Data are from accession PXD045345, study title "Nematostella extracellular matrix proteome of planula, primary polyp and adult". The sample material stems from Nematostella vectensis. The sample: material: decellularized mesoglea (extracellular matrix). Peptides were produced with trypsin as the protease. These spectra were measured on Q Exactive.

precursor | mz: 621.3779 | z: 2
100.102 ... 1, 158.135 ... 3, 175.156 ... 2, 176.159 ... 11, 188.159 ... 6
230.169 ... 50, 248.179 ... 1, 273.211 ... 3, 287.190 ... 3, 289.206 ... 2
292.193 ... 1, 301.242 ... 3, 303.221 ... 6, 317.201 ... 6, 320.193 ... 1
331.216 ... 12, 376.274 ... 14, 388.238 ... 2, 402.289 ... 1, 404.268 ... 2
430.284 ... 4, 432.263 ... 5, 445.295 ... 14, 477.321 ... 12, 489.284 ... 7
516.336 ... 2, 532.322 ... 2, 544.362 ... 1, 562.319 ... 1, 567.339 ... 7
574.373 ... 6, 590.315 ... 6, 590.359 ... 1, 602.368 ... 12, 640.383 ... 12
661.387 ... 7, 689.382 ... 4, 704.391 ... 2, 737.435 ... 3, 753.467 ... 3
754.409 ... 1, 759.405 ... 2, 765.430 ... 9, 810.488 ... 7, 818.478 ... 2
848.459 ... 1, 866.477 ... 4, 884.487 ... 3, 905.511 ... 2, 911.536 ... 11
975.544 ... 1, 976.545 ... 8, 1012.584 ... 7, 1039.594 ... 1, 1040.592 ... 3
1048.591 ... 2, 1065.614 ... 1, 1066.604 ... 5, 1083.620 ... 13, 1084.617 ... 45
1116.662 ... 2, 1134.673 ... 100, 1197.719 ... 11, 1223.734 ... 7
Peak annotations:
- y1 +K[TMT6plex], 376.274
- y2 +T, 477.321
- y3 +Y, 640.383
- y4 +L, 753.467
- y5 +G, 810.488
- y6 +T, 911.536
- b1 +[TMT6plex]-T, 331.216
- b2 +T, 432.263
- b3 +G, 489.284
- b4 +L, 602.368
- b5 +Y, 765.430
- b6 +T, 866.477
- b6-H2O, 848.459
- a1, 303.221
- a2, 404.268
- a4, 574.373
- a5, 737.435
- tag ion, 230.169
Leading candidate: [TMT6plex]-TTGLYTK[TMT6plex] (99%)
Elemental formula: C51[13C]8H98N10[15N]2O16 | Monoisotopic mass: 1240.7433 Da | Backbone bonds with an ion: 6 of 6 | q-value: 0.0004